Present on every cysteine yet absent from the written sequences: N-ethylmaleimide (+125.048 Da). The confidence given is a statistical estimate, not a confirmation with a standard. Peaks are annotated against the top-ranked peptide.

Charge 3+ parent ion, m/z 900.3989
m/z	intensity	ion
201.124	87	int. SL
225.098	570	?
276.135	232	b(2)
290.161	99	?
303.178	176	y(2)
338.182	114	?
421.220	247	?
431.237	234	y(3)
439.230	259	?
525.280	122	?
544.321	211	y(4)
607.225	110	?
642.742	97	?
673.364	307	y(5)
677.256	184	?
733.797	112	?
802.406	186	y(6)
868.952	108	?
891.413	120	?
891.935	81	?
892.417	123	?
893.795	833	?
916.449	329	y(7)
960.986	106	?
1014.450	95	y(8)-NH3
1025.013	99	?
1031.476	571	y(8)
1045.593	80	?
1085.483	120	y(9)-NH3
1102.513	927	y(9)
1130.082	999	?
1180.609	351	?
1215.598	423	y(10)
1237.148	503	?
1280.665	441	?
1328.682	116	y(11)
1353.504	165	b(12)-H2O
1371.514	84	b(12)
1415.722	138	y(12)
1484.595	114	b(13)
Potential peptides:
1. FQSQDGQQQLASLLADNEELQQR + an iron(III) ion in place of three protons (+52.911 Da) (site open) (prob. 0.90)
Species: Drosophila melanogaster

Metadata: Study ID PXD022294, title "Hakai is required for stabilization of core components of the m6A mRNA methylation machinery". The sample was taken from Drosophila melanogaster. The sample: strain: S2R+; material: cells; genotype: control knockdown (lacZ dsRNA). Protease: trypsin. The peptide ions were fragmented by HCD; the mass spectrometer was Q Exactive Plus.